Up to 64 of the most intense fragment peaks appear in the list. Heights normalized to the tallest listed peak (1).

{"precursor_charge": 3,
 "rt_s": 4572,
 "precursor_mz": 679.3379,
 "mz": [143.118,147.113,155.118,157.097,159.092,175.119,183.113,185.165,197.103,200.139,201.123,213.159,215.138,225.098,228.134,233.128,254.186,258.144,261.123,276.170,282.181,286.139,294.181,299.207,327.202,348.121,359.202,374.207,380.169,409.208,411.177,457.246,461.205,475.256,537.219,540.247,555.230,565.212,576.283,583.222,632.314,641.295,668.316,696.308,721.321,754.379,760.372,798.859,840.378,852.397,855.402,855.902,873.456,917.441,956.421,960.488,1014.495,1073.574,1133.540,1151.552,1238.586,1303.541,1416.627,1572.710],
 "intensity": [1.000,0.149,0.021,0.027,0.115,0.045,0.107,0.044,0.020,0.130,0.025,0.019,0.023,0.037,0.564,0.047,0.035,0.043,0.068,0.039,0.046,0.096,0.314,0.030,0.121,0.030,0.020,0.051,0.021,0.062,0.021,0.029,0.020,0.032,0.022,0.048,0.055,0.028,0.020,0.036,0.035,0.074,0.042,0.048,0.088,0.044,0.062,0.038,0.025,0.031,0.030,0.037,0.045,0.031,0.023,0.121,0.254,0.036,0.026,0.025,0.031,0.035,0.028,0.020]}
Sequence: (+57.02)-LGVLGDWSHPYLTMDFK
Chance of being right: 75%
Could also be: none of these (confidence 25%)
Neutral mass: 2034.992 Da
Peak assignments: 143.118 is a1, 147.113 is y1, 157.097 is int GV, 159.092 is imm W, 185.165 is int VL-28, 197.103 is int SH-28, 200.139 is a2, 213.159 is int VL, 215.138 is int LT, 225.098 is int SH, 228.134 is b2, 233.128 is int PY-28, 261.123 is int PY, 276.170 is y2-18, 286.139 is int LGD, 294.181 is y2, 299.207 is a3, 327.202 is b3, 348.121 is int TMD, 374.207 is int PYL, 409.208 is y3, 411.177 is int WSH, 461.205 is int LTMD, 475.256 is int PYLT, 540.247 is y4, 576.283 is y9^2+, 641.295 is y5, 721.321 is int PYLTMD, 754.379 is y6, 798.859 is y13^2+, 855.402 is y14^2+, 855.902 is y14^2+ iso1, 917.441 is y7, 1014.495 is y8, 1133.540 is y9-18, 1151.552 is y9, 1238.586 is y10

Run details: The sample under study is from Escherichia coli. Digestion: trypsin. Note that the data were acquired on Q Exactive with HCD fragmentation.